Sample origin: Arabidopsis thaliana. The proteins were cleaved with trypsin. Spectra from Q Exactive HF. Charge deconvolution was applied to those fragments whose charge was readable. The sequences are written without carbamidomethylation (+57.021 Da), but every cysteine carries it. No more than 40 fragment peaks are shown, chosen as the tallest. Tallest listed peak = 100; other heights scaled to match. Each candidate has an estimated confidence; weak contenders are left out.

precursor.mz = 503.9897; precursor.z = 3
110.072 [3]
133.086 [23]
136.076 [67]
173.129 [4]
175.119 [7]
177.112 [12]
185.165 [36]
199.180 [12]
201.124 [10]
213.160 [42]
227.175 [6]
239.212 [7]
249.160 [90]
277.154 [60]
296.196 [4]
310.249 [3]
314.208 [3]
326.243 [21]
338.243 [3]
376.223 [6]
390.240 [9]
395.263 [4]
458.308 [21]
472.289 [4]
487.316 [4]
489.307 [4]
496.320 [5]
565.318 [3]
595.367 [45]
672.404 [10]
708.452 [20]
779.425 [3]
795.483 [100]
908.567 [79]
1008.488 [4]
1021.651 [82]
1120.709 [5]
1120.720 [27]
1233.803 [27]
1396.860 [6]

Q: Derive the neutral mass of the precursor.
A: 1508.947 Da, which is the difference m/z − 1.00728 multiplied by 3.

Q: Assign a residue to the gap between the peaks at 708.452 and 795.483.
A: Between the peaks lies a gap of 87.031, matching serine (S), for which the residue mass is 87.032.

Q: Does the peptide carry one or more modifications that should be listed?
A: No reportable modification.

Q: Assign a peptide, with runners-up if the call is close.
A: LYLVLISLHGLIR
ID confidence: highly likely, 85%
Next best: LYIVLISLHGLIR, less likely, 10%
Leucine and isoleucine cannot be told apart here.

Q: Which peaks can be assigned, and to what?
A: 795.483 y7; 249.160 a2; 1021.651 y9; 908.567 y8; 136.076 immonium Y; 277.154 b2; 595.367 y5; 213.160 int LV; 185.165 int LV-CO; 1233.803 y11; 1120.720 y10; 458.308 y4; 326.243 int LVL; 708.452 y6; 199.180 int LI-CO; 201.124 int IS; 390.240 b3; 175.119 y1; 376.223 int YLV; 1396.860 y12; 227.175 int LI; 173.129 int IS-CO; 489.307 b4; 296.196 int LIS-H2O; 314.208 int LIS; 110.072 immonium H

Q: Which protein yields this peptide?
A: Sucrose-phosphate synthase 1 (SPS1, Q94BT0), residues 168 to 180; it is shared, with other genes numbering 4.

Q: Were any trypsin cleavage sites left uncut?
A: Missed cleavages: none.